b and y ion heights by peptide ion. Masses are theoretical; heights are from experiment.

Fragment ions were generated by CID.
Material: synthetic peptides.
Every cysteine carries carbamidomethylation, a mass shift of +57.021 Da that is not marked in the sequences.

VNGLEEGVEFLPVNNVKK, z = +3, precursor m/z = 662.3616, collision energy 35
214.1186/2 [b2]
271.1401/2 [b3]
374.2762/1 [y3]
384.2242/3 [b4]
399.7452/54 [y7++]
456.2873/8 [y8++]
488.3191/5 [y4]
513.2667/3 [b5]
529.8215/6 [y9++]
594.3428/10 [y10++]
602.3621/16 [y5]
642.3093/7 [b6]
643.8770/19 [y11++]
672.3877/3 [y12++]
699.3308/2 [b7]
701.4304/5 [y6]
736.9090/10 [y13++]
798.4832/100 [y7]
801.4303/30 [y14++]
857.9724/10 [y15++]
886.4831/27 [y16++]
911.5673/6 [y8]
919.9860/3 [b17++]
927.4418/18 [b9]
943.5045/9 [y17++]
1058.6357/4 [y9]
1074.5103/28 [b10]
1187.5942/10 [b11]

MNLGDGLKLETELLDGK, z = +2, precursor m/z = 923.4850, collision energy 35
319.1612/20 [y3]
359.1747/17 [b3]
415.2155/15 [b8++]
416.1962/3 [b4]
432.2453/17 [y4]
471.7575/3 [b9++]
509.2768/3 [y9++]
531.2231/19 [b5]
536.2788/3 [b10++]
545.3293/30 [y5]
573.3243/4 [y10++]
586.8026/4 [b11++]
588.2446/3 [b6]
629.8663/3 [y11++]
651.3239/3 [b12++]
658.3770/25 [y12++]
674.3719/17 [y6]
701.3287/18 [b7]
707.8660/5 [b13++]
715.8905/7 [y13++]
744.4012/34 [y14++]
764.4080/3 [b14++]
775.4196/43 [y7]
800.9432/78 [y15++]
821.9214/9 [b15++]
829.4236/12 [b8]
850.4322/7 [b16++]
857.9647/33 [y16++]
904.4622/45 [y8]
942.5077/30 [b9]
1017.5463/100 [y9]
1071.5503/33 [b10]
1145.6412/80 [y10]
1172.5980/10 [b11]
1258.7253/13 [y11]
1301.6406/25 [b12]
1315.7467/99 [y12]
1414.7246/30 [b13]
1430.7737/12 [y13]
1487.7952/27 [y14]
1527.8087/33 [b14]
1600.8793/7 [y15]
1642.8357/81 [b15]
1699.8571/6 [b16]

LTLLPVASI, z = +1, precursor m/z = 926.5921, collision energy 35
328.2231/2 [b3]
441.3072/7 [b4]
486.2922/100 [y5]
538.3599/4 [b5]
599.3763/21 [y6]
637.4283/22 [b6]
708.4655/45 [b7]
712.4603/7 [y7]
795.4974/37 [b8]
813.5081/3 [y8]

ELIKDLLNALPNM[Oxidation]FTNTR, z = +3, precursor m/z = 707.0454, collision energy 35
243.1339/3 [b2]
356.2180/2 [b3]
390.2096/2 [y3]
470.2791/5 [b8++]
491.2572/3 [y4]
498.7320/98 [y8++]
505.7977/29 [b9++]
555.2740/11 [y9++]
562.3397/17 [b10++]
590.7926/3 [y10++]
599.3399/1 [b5]
610.8661/2 [b11++]
638.3256/7 [y5]
647.8141/4 [y11++]
741.4053/2 [b13++]
785.3610/3 [y6]
814.9395/2 [b14++]
825.5081/3 [b7]
865.4633/1 [b15++]
882.4591/1 [y15++]
899.4040/3 [y7]
922.4847/3 [b16++]
939.0011/3 [y16++]
939.5510/4 [b8]
973.0086/2 [b17++]
995.5432/1 [y17++]
996.4567/100 [y8]
1010.5881/34 [b9]
1109.5408/3 [y9]
1123.6721/35 [b10]

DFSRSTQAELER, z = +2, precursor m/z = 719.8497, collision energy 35
417.2456/8 [y3]
506.2358/2 [b4]
545.2860/1 [y9++]
546.2882/2 [y4]
588.8020/3 [y10++]
617.3253/4 [y5]
662.3362/100 [y11++]
694.3155/1 [b6]
745.3839/2 [y6]
822.3741/2 [b7]
846.4316/4 [y7]
893.4112/3 [b8]
933.4636/10 [y8]
1022.4537/11 [b9]
1135.5378/3 [b10]
1264.5804/9 [b11]

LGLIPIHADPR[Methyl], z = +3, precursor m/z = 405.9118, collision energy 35
143.5973/1 [y2++]
171.1128/8 [b2]
189.1346/2 [y1]
284.1969/11 [b3]
286.1874/100 [y2]
305.1588/2 [y5++]
372.7420/2 [b7++]
397.2809/13 [b4]
410.2272/5 [y7++]
465.7740/56 [b9++]
466.7693/18 [y8++]
472.2514/29 [y4]
523.3113/21 [y9++]
551.8220/37 [y10++]
819.4471/2 [y7]

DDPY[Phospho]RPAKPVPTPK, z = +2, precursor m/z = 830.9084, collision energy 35
244.1656/1 [y2]
442.2660/4 [y4]
638.3872/9 [y6]
658.8054/2 [b11++]
667.3550/12 [y11++]
709.3292/3 [b12++]
715.8814/100 [y12++]
727.2447/3 [b5]
757.8556/2 [b13++]
766.4822/6 [y7]
773.3949/22 [y13++]
895.3346/3 [b7]
934.5720/4 [y9]
1023.4296/7 [b8]
1219.5507/9 [b10]
1417.6511/2 [b12]

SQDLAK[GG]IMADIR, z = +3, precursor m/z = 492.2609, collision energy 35
175.1190/3 [y1]
216.0979/8 [b2]
288.2030/30 [y2]
303.1574/15 [y5++]
331.1248/8 [b3]
359.6995/10 [y6++]
379.1956/9 [b6++]
403.2299/22 [y3]
435.7376/16 [b7++]
444.2089/9 [b4]
474.2671/100 [y4]
480.7684/33 [y7++]
501.2579/6 [b8++]
515.2460/30 [b5]
516.2869/17 [y8++]
536.7764/4 [b9++]
572.8290/9 [y9++]
594.2899/16 [b10++]
605.3076/64 [y5]
630.3425/38 [y10++]
650.8319/1 [b11++]
718.3916/15 [y6]
757.3839/15 [b6]
870.4680/11 [b7]